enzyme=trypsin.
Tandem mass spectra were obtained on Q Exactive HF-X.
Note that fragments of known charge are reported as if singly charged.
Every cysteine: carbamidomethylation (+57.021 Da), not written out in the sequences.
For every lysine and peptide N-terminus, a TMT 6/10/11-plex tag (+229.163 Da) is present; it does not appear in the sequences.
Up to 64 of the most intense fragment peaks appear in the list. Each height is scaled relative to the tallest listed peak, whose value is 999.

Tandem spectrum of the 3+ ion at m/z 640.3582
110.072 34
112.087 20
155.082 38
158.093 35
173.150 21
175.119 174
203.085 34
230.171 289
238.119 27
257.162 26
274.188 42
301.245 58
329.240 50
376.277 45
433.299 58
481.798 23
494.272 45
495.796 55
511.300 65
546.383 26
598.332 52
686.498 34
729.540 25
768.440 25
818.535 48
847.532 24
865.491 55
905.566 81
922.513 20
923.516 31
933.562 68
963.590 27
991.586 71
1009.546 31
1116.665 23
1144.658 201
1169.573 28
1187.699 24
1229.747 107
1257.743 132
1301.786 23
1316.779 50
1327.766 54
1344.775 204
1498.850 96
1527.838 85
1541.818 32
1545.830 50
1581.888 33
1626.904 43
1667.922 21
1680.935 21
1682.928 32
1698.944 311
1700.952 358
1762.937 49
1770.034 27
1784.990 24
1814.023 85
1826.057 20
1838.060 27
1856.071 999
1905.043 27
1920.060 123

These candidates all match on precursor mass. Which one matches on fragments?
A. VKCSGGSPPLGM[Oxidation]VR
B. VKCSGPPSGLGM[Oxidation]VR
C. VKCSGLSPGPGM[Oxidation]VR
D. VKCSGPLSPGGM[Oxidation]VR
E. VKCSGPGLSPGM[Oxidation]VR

Candidate E, VKCSGPGLSPGM[Oxidation]VR.

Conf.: 0.98
Ion assignments: immonium R-NH3 = 112.087, y1-NH3 = 158.093, y1 = 175.119, whole tag = 230.171, y2-NH3 = 257.162, y2 = 274.188, a1 = 301.245, b1 = 329.240, b5 2+ = 495.796, y5-CH4SO = 511.300, y6-CH4SO = 598.332, b2 = 686.498, y8-CH4SO = 768.440, a3 = 818.535, y9-CH4SO = 865.491, a4 = 905.566, y10-CH4SO = 922.513, b4 = 933.562, y11-CH4SO = 1009.546, a7 = 1116.665, b7 = 1144.658, y12-CH4SO = 1169.573, a8 = 1229.747, b8 = 1257.743, a9 = 1316.779, b9 = 1344.775, b11 = 1498.850, b12-CH4SO = 1581.888